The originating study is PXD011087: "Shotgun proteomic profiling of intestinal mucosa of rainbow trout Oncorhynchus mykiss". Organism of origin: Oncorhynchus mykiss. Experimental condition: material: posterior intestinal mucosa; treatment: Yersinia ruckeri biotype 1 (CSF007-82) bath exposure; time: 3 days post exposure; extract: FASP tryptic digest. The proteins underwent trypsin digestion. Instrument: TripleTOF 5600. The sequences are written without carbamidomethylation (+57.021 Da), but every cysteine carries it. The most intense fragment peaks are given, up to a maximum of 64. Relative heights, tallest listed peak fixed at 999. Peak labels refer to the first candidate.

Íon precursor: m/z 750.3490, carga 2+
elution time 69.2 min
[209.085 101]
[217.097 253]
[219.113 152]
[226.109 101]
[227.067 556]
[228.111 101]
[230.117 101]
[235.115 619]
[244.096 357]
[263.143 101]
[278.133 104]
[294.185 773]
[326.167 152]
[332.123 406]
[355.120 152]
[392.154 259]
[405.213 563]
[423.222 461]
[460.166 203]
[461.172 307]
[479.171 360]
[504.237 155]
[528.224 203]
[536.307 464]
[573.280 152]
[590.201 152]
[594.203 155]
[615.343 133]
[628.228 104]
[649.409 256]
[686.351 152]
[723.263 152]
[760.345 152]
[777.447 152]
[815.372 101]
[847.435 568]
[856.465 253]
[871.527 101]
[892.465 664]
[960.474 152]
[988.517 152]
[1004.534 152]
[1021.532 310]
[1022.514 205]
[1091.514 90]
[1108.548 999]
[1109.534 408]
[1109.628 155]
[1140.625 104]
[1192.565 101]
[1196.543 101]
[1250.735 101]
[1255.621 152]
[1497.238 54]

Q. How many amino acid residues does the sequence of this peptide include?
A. It contains 12 residues.

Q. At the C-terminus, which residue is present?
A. K, that is, lysine.

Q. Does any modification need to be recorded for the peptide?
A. Affirmative: acetylation on the N-terminus.

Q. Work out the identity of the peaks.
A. 294.19 (y2 +FK), 423.22 (y3 +E), 536.31 (y4 +I), 777.45 (y6 +QI), 892.47 (y7 +D), 1021.53 (y8 +E), 1108.55 (y9 +S), 1255.62 (y10 +F), 479.17 (b4), 405.21 (y3-18), 1091.51 (y9-17), 227.07 (b2-18), 461.17 (b4-18), 590.20 (b5-18), 460.17 (int(SEDQ))

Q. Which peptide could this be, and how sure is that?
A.
  [Acetyl]-SDFSEDQIIEFK: very high

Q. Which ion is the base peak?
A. m/z 1108.548 is identified as y9, representing the last 9 residues (SEDQIIEFK), charge 1+.

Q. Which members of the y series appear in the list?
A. y2, y3, y4, y6, y7, y8, y9 and y10.

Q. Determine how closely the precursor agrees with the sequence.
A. By calculation the m/z is 750.3487, which means an error of +0.5 ppm.